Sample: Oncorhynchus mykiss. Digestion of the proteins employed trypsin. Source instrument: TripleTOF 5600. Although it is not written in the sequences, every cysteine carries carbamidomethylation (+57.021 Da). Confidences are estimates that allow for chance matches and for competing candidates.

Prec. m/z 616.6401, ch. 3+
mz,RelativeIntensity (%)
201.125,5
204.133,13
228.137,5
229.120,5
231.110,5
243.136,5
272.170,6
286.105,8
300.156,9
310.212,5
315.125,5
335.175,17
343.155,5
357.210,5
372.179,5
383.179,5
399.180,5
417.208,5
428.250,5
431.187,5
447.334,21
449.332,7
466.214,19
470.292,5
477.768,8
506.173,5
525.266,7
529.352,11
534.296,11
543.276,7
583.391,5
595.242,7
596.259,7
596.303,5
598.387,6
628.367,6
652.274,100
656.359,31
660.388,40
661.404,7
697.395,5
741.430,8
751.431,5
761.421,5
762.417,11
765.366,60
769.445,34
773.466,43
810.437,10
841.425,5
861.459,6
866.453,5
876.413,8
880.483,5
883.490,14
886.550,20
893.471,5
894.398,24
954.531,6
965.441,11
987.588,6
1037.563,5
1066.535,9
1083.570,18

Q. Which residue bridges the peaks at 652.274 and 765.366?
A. gap=113.092; residue=leucine or isoleucine (L/I); residue mass=113.084

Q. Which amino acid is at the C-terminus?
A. Lysine (K)

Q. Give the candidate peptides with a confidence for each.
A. GELKDLLNAELGEMMGK (prob. 0.90)

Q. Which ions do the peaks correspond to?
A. 204.133: y2; 229.120: int(DL); 243.136: int(EL); 300.156: b3; 335.175: y3; 357.210: int(LKD); 383.179: y7^2; 428.250: b4; 466.214: y4; 477.768: b9^2; 525.266: b5-H2O; 543.276: b5; 628.367: a6; 652.274: y6; 656.359: b6; 751.431: b7-H2O; 765.366: y7; 769.445: b7; 866.453: b8-NH3; 883.490: b8; 894.398: y8; 954.531: b9; 965.441: y9; 1066.535: b10-NH3; 1083.570: b10